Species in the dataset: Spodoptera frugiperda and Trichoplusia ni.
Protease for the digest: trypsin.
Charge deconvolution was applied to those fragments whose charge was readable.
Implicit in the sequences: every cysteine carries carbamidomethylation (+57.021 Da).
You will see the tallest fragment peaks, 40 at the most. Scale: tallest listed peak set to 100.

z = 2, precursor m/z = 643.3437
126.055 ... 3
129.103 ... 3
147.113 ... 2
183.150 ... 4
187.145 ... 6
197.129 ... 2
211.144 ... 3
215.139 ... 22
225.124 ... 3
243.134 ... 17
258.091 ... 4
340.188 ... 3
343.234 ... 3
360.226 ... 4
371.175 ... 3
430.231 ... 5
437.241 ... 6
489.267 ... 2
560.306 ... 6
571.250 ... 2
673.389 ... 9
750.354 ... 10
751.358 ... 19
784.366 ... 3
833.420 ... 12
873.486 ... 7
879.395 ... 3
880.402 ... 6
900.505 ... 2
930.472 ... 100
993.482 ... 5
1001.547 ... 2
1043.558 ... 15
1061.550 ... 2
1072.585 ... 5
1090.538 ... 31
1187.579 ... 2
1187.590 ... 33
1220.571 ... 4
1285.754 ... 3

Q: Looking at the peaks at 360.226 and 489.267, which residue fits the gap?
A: Gap of 129.041 observed, consistent with residue mass 129.043 for glutamate (E).

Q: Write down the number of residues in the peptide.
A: 12 residues.

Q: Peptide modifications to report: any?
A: Modifications to report: none.

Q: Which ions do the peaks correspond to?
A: 147.11: y1 +K, 360.23: y4 +GGV, 489.27: y5 +E, 560.31: y6 +A, 673.39: y7 +L, 833.42: y8 +C, 930.47: y9 +P, 1043.56: y10 +L, 243.13: b2 +EI, 129.10: y1-H2O, 225.12: b2-H2O, 215.14: a2, 183.15: internal LP-CO, 211.14: internal LP, 258.09: internal PC, 371.18: internal LPC

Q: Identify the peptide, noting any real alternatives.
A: {"EILPCLAEGGVK": "almost certain"}